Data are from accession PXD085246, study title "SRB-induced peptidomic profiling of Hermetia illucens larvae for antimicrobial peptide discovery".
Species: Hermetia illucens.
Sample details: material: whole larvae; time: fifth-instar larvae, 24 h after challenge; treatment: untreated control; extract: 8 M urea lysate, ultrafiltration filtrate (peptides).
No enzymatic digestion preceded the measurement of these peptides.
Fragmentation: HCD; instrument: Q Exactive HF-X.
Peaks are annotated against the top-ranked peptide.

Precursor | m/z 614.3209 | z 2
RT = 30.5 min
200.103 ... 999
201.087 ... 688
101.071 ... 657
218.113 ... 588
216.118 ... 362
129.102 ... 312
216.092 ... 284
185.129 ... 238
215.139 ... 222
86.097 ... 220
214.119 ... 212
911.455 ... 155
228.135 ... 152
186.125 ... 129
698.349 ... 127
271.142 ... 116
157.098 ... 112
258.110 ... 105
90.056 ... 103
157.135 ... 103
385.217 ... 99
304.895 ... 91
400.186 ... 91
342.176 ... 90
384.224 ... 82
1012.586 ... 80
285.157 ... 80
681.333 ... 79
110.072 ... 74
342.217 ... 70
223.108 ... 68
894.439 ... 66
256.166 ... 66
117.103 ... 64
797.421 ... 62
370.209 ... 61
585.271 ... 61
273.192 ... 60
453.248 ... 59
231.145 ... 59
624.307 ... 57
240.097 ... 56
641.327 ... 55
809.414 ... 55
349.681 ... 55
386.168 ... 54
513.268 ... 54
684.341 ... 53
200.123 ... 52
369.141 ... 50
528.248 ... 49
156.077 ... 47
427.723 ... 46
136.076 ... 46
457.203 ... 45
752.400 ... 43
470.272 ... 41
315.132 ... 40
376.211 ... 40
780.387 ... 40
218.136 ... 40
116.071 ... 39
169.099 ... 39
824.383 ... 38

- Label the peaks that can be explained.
    90.056 y1
  218.113 y2
  185.129 b2
  256.166 b3
  384.224 b4
  513.268 b5
  641.327 b6
  698.349 b7
  797.421 b8
  911.455 b10
  200.103 y2-H2O
  201.087 y2-NH3
  624.307 b6-NH3
  780.387 b8-NH3
  894.439 b10-NH3
  157.135 a2
  214.119 internal-GVG
  271.142 internal-AAQ
  285.157 internal-QGV
  315.132 internal-EQG
  342.176 internal-QGVG
  386.168 internal-QEQ
  400.186 internal-AAQE
  457.203 internal-AQEQ
  86.097 imm. L/I
  101.071 imm. Q

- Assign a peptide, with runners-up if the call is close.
  IAAQEQGVGGVQA [firm, 99%]